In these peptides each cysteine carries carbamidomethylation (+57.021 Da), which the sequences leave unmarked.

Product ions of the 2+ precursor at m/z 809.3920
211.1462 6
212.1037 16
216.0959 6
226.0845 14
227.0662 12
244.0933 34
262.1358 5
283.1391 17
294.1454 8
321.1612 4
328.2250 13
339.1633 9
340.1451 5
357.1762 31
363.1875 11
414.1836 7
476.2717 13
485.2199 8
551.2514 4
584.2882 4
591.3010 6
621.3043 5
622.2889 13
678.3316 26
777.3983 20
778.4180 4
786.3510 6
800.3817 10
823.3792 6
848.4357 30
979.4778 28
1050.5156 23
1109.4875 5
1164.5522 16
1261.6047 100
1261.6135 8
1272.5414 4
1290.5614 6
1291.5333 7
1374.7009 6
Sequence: QDLPNAMAVSDLTDK [99%]
PTMs: none | Molecular formula: C67H112N18O26S | Mass error: -1.3 ppm | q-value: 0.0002
Ions assigned: y(3) +TDK at 363.1875 | y(4) +L at 476.2717 | y(5) +D at 591.3010 | y(6) +S at 678.3316 | y(7) +V at 777.3983 | y(8) +A at 848.4357 | y(9) +M at 979.4778 | y(10) +A at 1050.5156 | y(11) +N at 1164.5522 | y(12) +P at 1261.6135 | y(13) +L at 1374.7009 | b(2) +QD at 244.0933 | b(3) +L at 357.1762 | b(2)-H2O at 226.0845 | b(2)-NH3 at 227.0662 | b(3)-H2O at 339.1633 | b(5)-NH3 at 551.2514 | b(6)-H2O at 621.3043 | b(6)-NH3 at 622.2889 | b(8)-H2O at 823.3792 | a(2) at 216.0959 | prec-H2O^2 at 800.3817 | int. LP at 211.1462 | int. PN at 212.1037 | int. PNA at 283.1391 | int. PNAM at 414.1836 | int. PNAMA at 485.2199 | int. PNAMAV at 584.2882

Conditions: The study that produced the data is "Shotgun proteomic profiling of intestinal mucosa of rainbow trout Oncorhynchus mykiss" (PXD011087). The biological source of the sample is Oncorhynchus mykiss. The sample: material: posterior intestinal mucosa; treatment: Yersinia ruckeri biotype 2 (A7959-11) bath exposure; time: 3 days post exposure; extract: FASP tryptic digest. Proteolysis was carried out with trypsin. Spectrometer: TripleTOF 5600.